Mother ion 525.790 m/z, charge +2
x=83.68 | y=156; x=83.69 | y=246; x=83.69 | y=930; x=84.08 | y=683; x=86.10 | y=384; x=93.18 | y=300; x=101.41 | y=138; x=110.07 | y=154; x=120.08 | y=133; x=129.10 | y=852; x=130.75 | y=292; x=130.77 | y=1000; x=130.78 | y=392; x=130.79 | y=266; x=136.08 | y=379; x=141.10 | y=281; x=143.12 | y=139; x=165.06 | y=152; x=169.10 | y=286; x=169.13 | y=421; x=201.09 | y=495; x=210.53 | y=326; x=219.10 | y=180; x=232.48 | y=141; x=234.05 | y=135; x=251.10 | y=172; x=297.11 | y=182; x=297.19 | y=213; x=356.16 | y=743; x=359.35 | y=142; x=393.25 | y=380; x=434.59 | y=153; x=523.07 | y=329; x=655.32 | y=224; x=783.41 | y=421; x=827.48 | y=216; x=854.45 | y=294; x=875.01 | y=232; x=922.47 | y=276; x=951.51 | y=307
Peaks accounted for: [(219.10, "y_2"), (356.16, "y_3"), (655.32, "y_5"), (783.41, "y_6"), (854.45, "y_7"), (951.51, "y_8"), (201.09, "y_2-H2O"), (169.13, "a_2"), (297.19, "int. PAK"), (84.08, "imm K-NH3"), (86.10, "imm L/I"), (110.07, "imm H")]
ID: VPAKWIHEA, probability 99%
Modifications: none
Chemical formula: C50H75N13O12
Intensity explained: 34%
Cleavages seen: 6 of 8
From protein: Nuclear pore complex protein Nup98-Nup96 (NUP98, P52948)
Precursor neutral mass: 1049.565 Da
Order not fixed by the main ion series: W5-I6, E8-A9

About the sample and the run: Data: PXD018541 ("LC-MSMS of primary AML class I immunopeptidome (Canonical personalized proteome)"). The sample under study is from Homo sapiens. The sample: material: leukemic blasts; clinical group: acute myeloid leukemia; extract: MHC class I peptides. The spectra come from peptides that were not subjected to protease digestion. Spectra from Q Exactive HF.